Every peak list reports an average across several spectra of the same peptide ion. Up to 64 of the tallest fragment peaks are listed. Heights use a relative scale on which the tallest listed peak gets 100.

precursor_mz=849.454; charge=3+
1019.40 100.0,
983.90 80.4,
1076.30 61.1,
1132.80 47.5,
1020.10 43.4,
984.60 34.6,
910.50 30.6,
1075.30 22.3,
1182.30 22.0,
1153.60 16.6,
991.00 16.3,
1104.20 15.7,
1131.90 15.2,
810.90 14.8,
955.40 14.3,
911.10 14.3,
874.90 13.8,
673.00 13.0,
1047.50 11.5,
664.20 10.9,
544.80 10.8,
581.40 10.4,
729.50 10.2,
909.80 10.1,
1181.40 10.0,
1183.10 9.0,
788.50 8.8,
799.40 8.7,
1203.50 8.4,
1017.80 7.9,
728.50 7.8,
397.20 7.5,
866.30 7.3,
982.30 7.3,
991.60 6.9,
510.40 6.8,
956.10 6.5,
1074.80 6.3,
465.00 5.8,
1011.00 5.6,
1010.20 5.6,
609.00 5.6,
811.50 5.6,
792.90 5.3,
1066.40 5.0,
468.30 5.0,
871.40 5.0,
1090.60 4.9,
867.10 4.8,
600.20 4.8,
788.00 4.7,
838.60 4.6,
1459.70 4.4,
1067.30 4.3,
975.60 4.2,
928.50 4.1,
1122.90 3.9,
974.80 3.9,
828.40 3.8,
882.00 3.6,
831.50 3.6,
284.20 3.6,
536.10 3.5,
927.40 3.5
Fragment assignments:
  984.60 y8
  874.90 y14 2+
  909.80 y15 2+ +A
  983.90 y16 2+ +F
  1019.40 y17 2+ +A
  1075.30 y18 2+ +I
  1131.90 y19 2+ +L
  1181.40 y20 2+ +V
  788.50 y20 3+
  284.20 b3 +ALV
  397.20 b4 +L
  510.40 b5 +I
  581.40 b6 +A
  728.50 b7 +F
  799.40 b8 +A
  927.40 b9 +Q
  1090.60 b10 +Y
  1203.50 b11 +L
  1459.70 b13 +QQ
Assignment: ALVLIAFAQYLQQCPFEDHVKL
ID confidence: 0.99
Modified residues: none | Molecular formula: C120H184N28O31S | Theoretical neutral mass: 2545.3403 Da | Cleavages seen: 12 of 21 | Source protein: Albumin (ALB, P02768) | Taxon: Homo sapiens | Residues the ladder does not order: A1-L2, P15-L22

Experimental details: The sample was sourced from Homo sapiens. Fragmented by CID. Low-resolution MS/MS; allow 0.5 m/z on fragment masses.